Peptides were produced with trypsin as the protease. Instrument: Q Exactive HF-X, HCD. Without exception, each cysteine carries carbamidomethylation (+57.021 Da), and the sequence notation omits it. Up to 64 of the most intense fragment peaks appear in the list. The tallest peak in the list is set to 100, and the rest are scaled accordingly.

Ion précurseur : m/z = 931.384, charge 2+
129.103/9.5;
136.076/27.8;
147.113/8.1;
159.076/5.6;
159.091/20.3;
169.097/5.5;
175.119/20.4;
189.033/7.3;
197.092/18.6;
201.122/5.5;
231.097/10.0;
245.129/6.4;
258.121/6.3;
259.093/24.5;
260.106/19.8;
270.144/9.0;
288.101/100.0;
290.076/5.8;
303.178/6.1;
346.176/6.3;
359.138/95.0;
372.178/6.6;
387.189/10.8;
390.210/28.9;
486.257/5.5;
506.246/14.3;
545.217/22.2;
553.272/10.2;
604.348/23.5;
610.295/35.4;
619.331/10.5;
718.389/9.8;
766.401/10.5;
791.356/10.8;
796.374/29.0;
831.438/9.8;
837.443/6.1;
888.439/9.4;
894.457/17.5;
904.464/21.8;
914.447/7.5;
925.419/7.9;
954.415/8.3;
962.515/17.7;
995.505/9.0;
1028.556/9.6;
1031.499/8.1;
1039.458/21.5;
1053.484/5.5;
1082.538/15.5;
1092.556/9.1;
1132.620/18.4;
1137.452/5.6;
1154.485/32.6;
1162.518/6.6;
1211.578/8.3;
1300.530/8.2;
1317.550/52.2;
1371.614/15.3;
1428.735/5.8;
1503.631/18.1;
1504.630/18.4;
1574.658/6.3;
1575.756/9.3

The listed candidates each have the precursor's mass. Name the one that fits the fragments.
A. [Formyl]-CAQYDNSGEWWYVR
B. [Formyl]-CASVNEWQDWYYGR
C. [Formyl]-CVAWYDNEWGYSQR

It is C, [Formyl]-CVAWYDNEWGYSQR.

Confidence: 0.90
Assignments:
* 175.119 = y1
* 303.178 = y2
* 390.210 = y3
* 553.272 = y4
* 610.295 = y5
* 796.374 = y6
* 925.419 = y7
* 1039.458 = y8
* 1154.485 = y9
* 1317.550 = y10
* 1503.631 = y11
* 1574.658 = y12
* 189.033 = b1
* 288.101 = b2
* 359.138 = b3
* 545.217 = b4
* 1137.452 = y9-NH3
* 1300.530 = y10-NH3
* 260.106 = a2
* 258.121 = int. AW
* 136.076 = imm(Y)
* 159.091 = imm(W)
* 1504.630 = y11 M+1